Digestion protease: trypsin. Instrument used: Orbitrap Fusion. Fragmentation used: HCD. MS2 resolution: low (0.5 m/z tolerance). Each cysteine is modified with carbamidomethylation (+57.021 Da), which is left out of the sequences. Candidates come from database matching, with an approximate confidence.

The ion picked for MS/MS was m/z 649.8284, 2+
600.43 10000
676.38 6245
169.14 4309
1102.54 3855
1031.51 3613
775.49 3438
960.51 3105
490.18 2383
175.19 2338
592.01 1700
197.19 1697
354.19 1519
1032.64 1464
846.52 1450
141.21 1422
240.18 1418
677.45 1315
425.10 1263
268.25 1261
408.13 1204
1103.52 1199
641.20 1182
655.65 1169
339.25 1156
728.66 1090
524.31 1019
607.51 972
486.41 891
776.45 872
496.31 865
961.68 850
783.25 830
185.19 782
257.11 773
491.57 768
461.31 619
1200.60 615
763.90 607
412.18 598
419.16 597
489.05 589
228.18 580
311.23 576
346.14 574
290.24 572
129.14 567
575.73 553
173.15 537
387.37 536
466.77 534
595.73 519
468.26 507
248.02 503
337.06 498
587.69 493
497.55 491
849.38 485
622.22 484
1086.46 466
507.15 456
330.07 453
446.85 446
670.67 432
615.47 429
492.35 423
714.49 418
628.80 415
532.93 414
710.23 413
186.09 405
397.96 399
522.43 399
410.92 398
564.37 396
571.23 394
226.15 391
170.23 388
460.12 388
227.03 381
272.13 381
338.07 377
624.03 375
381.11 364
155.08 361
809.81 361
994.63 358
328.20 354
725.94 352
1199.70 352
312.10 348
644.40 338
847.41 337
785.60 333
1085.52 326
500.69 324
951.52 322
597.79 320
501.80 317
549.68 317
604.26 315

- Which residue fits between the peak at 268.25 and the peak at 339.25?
  The spacing of 71.00 matches alanine (A), whose residue mass is 71.04.

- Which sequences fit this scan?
  VPAANAVWAEDR
Posterior probability: 99%

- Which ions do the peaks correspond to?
  * 600.43 = y11²⁺
* 676.38 = y5
* 169.14 = a2
* 1102.54 = y10
* 1031.51 = y9
* 775.49 = y6
* 960.51 = y8
* 490.18 = y4
* 175.19 = y1
* 197.19 = b2
* 1032.64 = y9 isotope
* 846.52 = y7
* 240.18 = a3
* 677.45 = y5 isotope
* 268.25 = b3
* 1103.52 = y10 isotope
* 641.20 = parent-H2O²⁺
* 339.25 = b4
* 524.31 = b6
* 776.45 = y6 isotope
* 496.31 = a6
* 961.68 = y8 isotope
* 419.16 = y3
* 311.23 = a4
* 290.24 = y2
* 1199.70 = y11
* 847.41 = y7 isotope
* 1085.52 = y10-NH3

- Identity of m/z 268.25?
  Identity of m/z 268.25: b3 - the first 3 residues (VPA), charge 1+.

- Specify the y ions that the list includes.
  y1, y2, y3, y4, y5, y6, y7, y8, y9, y10 and y11.